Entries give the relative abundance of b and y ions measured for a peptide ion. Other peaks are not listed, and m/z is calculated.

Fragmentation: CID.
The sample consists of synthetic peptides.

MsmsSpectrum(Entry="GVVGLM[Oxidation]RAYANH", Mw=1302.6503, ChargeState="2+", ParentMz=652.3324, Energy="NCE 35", peaks={270.120: (17.86, "y2"), 341.157: (28.56, "y3"), 426.271: (7.14, "b5"), 496.243: (3.57, "y8^2+"), 504.220: (25.00, "y4"), 517.776: (7.14, "b10^2+"), 524.753: (42.85, "y9^2+"), 573.307: (3.57, "b6"), 574.287: (71.44, "y10^2+"), 575.257: (10.71, "y5"), 623.822: (10.71, "y11^2+"), 729.408: (10.71, "b7"), 731.358: (10.71, "y6"), 800.445: (28.56, "b8"), 878.394: (21.42, "y7"), 963.508: (60.69, "b9"), 991.478: (3.57, "y8"), 1034.545: (50.00, "b10"), 1048.499: (17.86, "y9"), 1147.568: (3.57, "y10"), 1148.588: (100.00, "b11")})

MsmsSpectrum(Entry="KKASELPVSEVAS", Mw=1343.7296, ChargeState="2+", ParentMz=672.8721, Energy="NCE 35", peaks={427.261: (1.00, "b8^2+"), 470.777: (1.00, "b9^2+"), 492.230: (1.00, "y5"), 535.298: (15.00, "b10^2+"), 544.309: (6.00, "b5"), 584.832: (36.01, "b11^2+"), 620.351: (100.00, "b12^2+"), 657.393: (21.00, "b6"), 688.351: (13.00, "y7"), 754.446: (2.00, "b7"), 801.435: (4.00, "y8"), 853.514: (13.00, "b8"), 940.546: (3.00, "b9"), 1069.589: (8.00, "b10"), 1168.657: (5.00, "b11"), 1216.642: (2.00, "y12")})

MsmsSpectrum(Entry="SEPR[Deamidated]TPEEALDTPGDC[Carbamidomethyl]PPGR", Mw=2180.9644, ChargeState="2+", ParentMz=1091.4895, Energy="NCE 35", peaks={426.246: (6.00, "y4"), 572.267: (3.00, "b5"), 586.277: (16.00, "y5"), 758.325: (2.00, "y7"), 805.859: (2.00, "y15^2+"), 855.378: (33.01, "y8"), 856.383: (12.00, "y16^2+"), 927.405: (2.00, "b8"), 956.425: (22.00, "y9"), 975.923: (11.00, "b18^2+"), 983.452: (100.00, "y18^2+"), 998.443: (2.00, "b9"), 1047.974: (1.00, "y19^2+"), 1071.452: (12.00, "y10"), 1111.527: (3.00, "b10"), 1184.536: (8.00, "y11"), 1226.554: (8.00, "b11"), 1255.574: (6.00, "y12"), 1327.601: (11.00, "b12"), 1384.616: (2.00, "y13"), 1596.702: (5.00, "b15"), 1610.712: (30.00, "y15"), 1711.759: (8.00, "y16"), 1756.733: (4.00, "b16")})

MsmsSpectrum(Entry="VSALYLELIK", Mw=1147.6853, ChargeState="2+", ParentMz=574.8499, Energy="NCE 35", peaks={187.108: (7.00, "b2"), 258.145: (10.00, "b3"), 260.197: (5.00, "y2"), 371.229: (18.99, "b4"), 373.281: (8.00, "y3"), 446.281: (3.00, "y7^2+"), 481.800: (12.00, "y8^2+"), 502.324: (25.00, "y4"), 525.316: (5.00, "y9^2+"), 534.292: (16.00, "b5"), 615.408: (41.99, "y5"), 647.376: (13.00, "b6"), 776.419: (6.00, "b7"), 778.471: (100.00, "y6"), 889.503: (9.00, "b8"), 891.555: (30.00, "y7"), 962.592: (60.99, "y8"), 1002.587: (22.00, "b9"), 1049.624: (15.00, "y9")})

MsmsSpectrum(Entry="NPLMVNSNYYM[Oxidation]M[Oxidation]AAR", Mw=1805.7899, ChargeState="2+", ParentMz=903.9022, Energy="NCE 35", peaks={317.193: (4.00, "y3"), 325.187: (25.00, "b3"), 456.228: (35.01, "b4"), 464.229: (9.00, "y4"), 555.296: (37.01, "b5"), 611.264: (21.00, "y5"), 669.339: (16.00, "b6"), 676.292: (2.00, "y11^2+"), 741.812: (4.00, "y12^2+"), 756.371: (17.00, "b7"), 774.327: (46.00, "y6"), 798.354: (17.00, "y13^2+"), 846.881: (43.99, "y14^2+"), 870.414: (6.00, "b8"), 937.391: (23.00, "y7"), 1033.477: (18.01, "b9"), 1051.434: (35.01, "y8"), 1138.466: (50.98, "y9"), 1196.541: (9.00, "b10"), 1252.509: (100.00, "y10"), 1343.576: (7.00, "b11"), 1351.577: (71.00, "y11"), 1482.617: (33.01, "y12"), 1490.611: (4.00, "b12"), 1561.648: (6.00, "b13"), 1595.702: (2.00, "y13"), 1632.686: (13.00, "b14")})

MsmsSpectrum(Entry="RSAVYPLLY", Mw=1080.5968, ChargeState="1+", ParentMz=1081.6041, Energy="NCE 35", peaks={315.178: (2.00, "b3"), 408.249: (2.00, "y3"), 414.246: (9.00, "b4"), 505.302: (18.99, "y4"), 577.309: (30.00, "b5"), 668.365: (10.00, "y5"), 674.362: (36.01, "b6"), 787.446: (36.01, "b7"), 838.471: (1.00, "y7"), 900.530: (100.00, "b8"), 925.503: (4.00, "y8")})

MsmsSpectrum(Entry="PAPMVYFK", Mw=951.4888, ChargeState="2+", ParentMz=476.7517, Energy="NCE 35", peaks={169.097: (15.00, "b2"), 392.707: (56.98, "y6^2+"), 397.190: (1.00, "b4"), 428.225: (3.00, "y7^2+"), 457.245: (2.00, "y3"), 496.259: (1.00, "b5"), 556.313: (3.00, "y4"), 659.322: (1.00, "b6"), 687.353: (3.00, "y5"), 784.406: (100.00, "y6"), 806.391: (1.00, "b7"), 855.443: (5.00, "y7")})

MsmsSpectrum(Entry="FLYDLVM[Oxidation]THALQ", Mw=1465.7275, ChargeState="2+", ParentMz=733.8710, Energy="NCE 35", peaks={260.160: (2.00, "y2"), 261.160: (10.00, "b2"), 331.198: (1.00, "y3"), 424.223: (6.00, "b3"), 468.257: (5.00, "y4"), 539.250: (9.00, "b4"), 568.776: (2.00, "b9^2+"), 569.304: (10.00, "y5"), 604.294: (32.01, "b10^2+"), 652.334: (38.99, "b5"), 660.337: (4.00, "y11^2+"), 660.836: (54.00, "b11^2+"), 716.340: (100.00, "y6"), 751.403: (13.00, "b6"), 815.408: (23.00, "y7"), 898.438: (9.00, "b7"), 928.492: (8.00, "y8"), 999.486: (4.00, "b8"), 1043.519: (15.00, "y9"), 1136.544: (6.00, "b9"), 1206.582: (16.00, "y10"), 1207.582: (16.00, "b10"), 1319.666: (2.00, "y11"), 1320.666: (35.01, "b11")})

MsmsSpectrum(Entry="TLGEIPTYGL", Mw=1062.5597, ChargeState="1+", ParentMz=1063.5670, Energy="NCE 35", peaks={352.187: (1.00, "y3"), 401.203: (2.00, "b4"), 514.287: (3.00, "b5"), 550.287: (100.00, "y5"), 663.371: (6.00, "y6"), 712.388: (1.00, "b7"), 849.435: (5.00, "y8"), 875.451: (35.01, "b8"), 932.472: (7.00, "b9")})

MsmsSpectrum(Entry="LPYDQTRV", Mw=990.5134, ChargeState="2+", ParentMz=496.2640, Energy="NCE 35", peaks={211.144: (4.00, "b2"), 274.187: (1.00, "y2"), 374.207: (2.00, "b3"), 375.235: (3.00, "y3"), 391.196: (8.00, "y6^2+"), 437.725: (8.00, "b7^2+"), 439.722: (100.00, "y7^2+"), 489.234: (3.00, "b4"), 503.294: (7.00, "y4"), 617.293: (1.00, "b5"), 618.321: (11.00, "y5"), 781.384: (21.00, "y6"), 878.437: (6.00, "y7")})